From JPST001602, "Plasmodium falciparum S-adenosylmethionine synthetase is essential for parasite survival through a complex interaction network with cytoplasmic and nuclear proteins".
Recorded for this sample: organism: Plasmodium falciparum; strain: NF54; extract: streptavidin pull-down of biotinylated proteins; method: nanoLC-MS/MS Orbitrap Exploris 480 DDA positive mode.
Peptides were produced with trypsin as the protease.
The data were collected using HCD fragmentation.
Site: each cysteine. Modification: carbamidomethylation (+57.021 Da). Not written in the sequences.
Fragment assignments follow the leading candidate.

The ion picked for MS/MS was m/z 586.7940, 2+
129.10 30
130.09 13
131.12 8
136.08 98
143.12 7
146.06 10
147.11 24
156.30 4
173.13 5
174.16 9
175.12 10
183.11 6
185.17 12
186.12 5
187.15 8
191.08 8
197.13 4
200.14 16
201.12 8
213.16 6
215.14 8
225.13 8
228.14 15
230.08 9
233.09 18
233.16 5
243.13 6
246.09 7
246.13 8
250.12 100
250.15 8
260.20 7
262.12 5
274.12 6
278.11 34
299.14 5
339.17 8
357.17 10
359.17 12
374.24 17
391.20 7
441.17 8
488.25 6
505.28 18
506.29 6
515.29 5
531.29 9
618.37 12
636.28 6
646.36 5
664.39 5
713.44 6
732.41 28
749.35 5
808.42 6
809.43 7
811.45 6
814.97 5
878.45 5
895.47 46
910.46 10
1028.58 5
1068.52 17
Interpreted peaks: 147.11 -> y1+ +K, 260.20 -> y2+ +I, 374.24 -> y3+ +N, 505.28 -> y4+ +M, 618.37 -> y5+ +I, 732.41 -> y6+ +N, 895.47 -> y7+ +Y, 278.11 -> b2+ +NY, 441.17 -> b3+ +Y, 129.10 -> y1-H2O+, 130.09 -> y1-NH3+, 488.25 -> y4-NH3+, 878.45 -> y7-NH3+, 250.12 -> a2+, 200.14 -> int. NI-CO, 228.14 -> int. NI, 246.09 -> int. MN, 359.17 -> int. NIM, 391.20 -> int. YNI, 136.08 -> immonium Y
Putative IDs:
#1 NYYNIMNIK: 0.99
Modified residues: none; Chemical formula: C53H81N13O15S; Calculated monoisotopic mass: 1171.5696 Da; Matched intensity: 61%; Precursor neutral mass: 1171.573 Da; Order not fixed by the main ion series: N1-Y2